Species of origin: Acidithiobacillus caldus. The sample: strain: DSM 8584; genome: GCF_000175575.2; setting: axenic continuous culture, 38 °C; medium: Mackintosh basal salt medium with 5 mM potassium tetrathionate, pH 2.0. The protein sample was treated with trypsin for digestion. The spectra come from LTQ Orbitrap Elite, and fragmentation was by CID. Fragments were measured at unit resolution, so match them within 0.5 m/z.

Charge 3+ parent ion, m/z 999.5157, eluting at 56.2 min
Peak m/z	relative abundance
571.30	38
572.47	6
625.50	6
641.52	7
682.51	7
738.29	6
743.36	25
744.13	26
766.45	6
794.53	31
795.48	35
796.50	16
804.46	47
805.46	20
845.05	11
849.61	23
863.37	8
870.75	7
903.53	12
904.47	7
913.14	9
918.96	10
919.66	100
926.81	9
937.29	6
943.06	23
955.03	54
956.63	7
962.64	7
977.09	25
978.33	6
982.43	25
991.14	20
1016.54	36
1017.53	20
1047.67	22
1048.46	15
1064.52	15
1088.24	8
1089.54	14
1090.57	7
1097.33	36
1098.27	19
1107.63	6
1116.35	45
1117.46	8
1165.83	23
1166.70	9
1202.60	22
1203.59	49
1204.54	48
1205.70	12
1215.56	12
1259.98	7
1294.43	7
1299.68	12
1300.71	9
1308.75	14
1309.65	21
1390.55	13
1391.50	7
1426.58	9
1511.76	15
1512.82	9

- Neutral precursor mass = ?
  First m/z − 1.00728, then × 3: 2995.525 Da.

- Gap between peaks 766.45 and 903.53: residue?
  With a residue mass of 137.06, histidine (H) matches the gap of 137.08.

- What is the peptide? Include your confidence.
  LGAPAGTVVHGEPLPDFGGAHPDPNLVYAK (secure)

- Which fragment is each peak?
  743.36: y14++
766.45: b9
804.46: y7
805.46: y7 iso1
849.61: y16++ or b18-H2O++
863.37: y25+++
903.53: b10
904.47: b10 iso1
919.66: y8
943.06: y28+++
991.14: b21++
1016.54: y9
1017.53: y9 iso1
1047.67: y20++
1088.24: b23-H2O++
1089.54: b12
1090.57: b12 iso1
1097.33: b23++
1116.35: y21++
1165.83: y22++
1202.60: b25++
1215.56: y23++
1294.43: y25++
1299.68: b14
1300.71: b14 iso1
1308.75: b27++
1390.55: b28++
1511.76: b16
1512.82: b16 iso1

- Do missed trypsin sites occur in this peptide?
  No.

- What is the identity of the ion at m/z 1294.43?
  That peak, m/z 1294.43, is y25++: the last 25 residues (GTVVHGEPLPDFGGAHPDPNLVYAK), charge 2+.

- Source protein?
  phosphoglucomutase (alpha-D-glucose-1,6-bisphosphate-dependent) (BAE30_15835, A0A1E7YRX7), residues 230 to 259 (shared; other genes: 1).

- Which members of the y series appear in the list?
  y7, y8, y9, y14, y20, y21, y22, y23, y25 and y28.